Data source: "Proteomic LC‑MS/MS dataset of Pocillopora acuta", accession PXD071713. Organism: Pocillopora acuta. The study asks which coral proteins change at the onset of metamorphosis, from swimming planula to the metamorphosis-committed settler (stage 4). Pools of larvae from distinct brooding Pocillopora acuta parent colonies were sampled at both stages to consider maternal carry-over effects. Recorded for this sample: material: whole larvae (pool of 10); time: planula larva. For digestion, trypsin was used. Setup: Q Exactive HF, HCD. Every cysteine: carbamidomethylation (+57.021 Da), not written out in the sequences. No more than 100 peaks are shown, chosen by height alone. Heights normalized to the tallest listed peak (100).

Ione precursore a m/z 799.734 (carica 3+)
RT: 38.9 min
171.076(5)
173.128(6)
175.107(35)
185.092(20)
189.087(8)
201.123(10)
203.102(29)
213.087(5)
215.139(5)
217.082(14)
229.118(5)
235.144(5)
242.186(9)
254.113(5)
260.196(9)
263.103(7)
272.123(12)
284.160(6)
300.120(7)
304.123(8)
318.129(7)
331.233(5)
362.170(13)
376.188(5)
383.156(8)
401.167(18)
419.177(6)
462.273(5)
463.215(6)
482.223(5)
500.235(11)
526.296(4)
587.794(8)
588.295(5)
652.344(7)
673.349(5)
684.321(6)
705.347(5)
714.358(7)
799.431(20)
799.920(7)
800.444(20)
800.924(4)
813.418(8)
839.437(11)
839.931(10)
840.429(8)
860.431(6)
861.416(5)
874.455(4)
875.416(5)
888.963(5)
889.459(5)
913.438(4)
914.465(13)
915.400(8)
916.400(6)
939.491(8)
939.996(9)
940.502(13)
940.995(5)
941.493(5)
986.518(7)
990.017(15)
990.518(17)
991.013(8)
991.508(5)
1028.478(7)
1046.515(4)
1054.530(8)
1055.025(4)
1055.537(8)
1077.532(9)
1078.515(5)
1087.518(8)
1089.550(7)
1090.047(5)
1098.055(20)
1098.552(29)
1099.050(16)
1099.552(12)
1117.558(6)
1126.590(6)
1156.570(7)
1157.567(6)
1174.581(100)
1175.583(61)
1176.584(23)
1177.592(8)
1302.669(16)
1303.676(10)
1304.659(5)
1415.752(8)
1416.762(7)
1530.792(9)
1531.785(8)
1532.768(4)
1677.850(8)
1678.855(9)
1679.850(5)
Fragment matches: 171.076 is internal TS-H2O, 173.128 is internal TV-CO, 175.107 is a(2), 185.092 is b(2)-H2O, 189.087 is internal TS, 201.123 is internal TV, 203.102 is b(2), 217.082 is internal SE, 229.118 is internal DL, 242.186 is y(2)-H2O, 260.196 is y(2), 263.103 is internal FD, 272.123 is b(3)-H2O, 300.120 is internal TSE-H2O, 318.129 is internal TSE, 331.233 is y(3), 362.170 is internal VFD, 376.188 is internal FDL, 401.167 is b(4)-H2O, 419.177 is b(4), 462.273 is y(4), 463.215 is internal TVFD, 587.794 is y(10)^2, 588.295 is y(10)^2+i, 813.418 is y(7), 839.437 is y(14)^2, 839.931 is y(14)^2+i, 840.429 is y(14)^2+2i, 888.963 is y(15)^2, 889.459 is y(15)^2+i, 914.465 is y(8), 939.491 is y(16)^2, 939.996 is y(16)^2+i, 940.502 is y(16)^2+2i, 990.017 is y(17)^2, 990.518 is y(17)^2+i, 991.013 is y(17)^2+2i, 991.508 is y(17)^2+3i, 1054.530 is y(18)^2, 1055.025 is y(18)^2+i, 1077.532 is y(9), 1089.550 is y(19)-NH3^2, 1090.047 is y(19)-NH3^2+i, 1098.055 is y(19)^2, 1098.552 is y(19)^2+i, 1099.050 is y(19)^2+2i, 1099.552 is y(19)^2+3i, 1156.570 is y(10)-H2O, 1157.567 is y(10)-H2O+i, 1174.581 is y(10), 1175.583 is y(10)+i, 1176.584 is y(10)+2i, 1177.592 is y(10)+3i, 1302.669 is y(11), 1303.676 is y(11)+i, 1415.752 is y(12), 1416.762 is y(12)+i, 1530.792 is y(13), 1531.785 is y(13)+i, 1677.850 is y(14), 1678.855 is y(14)+i, 1679.850 is y(14)+2i
Peptide call: TTSETTVFDLKPYTSYTMAIK, probability 99%
Chemical formula: C108H169N23O36S; Calculated monoisotopic mass: 2396.1821 Da; Explained intensity: 76%; Bond coverage: 16 of 20; Observed mass: 2396.180 Da; Order not fixed by the main ion series: S15-T17, I20-K21